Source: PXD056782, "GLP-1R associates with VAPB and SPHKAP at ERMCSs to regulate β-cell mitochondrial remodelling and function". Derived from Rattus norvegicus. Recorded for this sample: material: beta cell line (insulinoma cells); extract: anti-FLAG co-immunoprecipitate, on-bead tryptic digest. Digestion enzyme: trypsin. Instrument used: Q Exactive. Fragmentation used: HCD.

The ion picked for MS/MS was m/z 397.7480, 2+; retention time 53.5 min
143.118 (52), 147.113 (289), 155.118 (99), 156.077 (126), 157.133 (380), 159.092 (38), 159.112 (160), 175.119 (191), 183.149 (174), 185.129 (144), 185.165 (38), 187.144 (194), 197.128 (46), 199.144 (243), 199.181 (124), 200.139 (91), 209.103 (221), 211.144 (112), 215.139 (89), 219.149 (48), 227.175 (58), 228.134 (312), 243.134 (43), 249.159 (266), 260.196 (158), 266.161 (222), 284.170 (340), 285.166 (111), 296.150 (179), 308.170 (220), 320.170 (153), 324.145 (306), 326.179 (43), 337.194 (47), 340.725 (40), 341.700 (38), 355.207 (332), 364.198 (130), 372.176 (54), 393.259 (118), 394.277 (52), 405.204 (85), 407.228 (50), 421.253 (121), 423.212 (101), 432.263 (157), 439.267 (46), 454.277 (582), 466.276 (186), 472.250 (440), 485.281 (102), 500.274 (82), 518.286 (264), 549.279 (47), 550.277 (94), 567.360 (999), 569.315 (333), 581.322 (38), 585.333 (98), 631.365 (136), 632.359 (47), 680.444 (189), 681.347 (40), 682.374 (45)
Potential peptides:
  NLIAHVK | 0.75
  NLIAVHK | 0.10
  something else | 0.15
These differ by one swap of neighbours.
What each peak is for the leading candidate:
| m/z | ion |
|---|---|
| 147.113 | y1 |
| 200.139 | a2 |
| 228.134 | b2 |
| 308.170 | internal AHV |
| 340.725 | y6²⁺ |
| 421.253 | internal IAHV |
| 454.277 | y4 |
| 567.360 | y5 |
| 680.444 | y6 |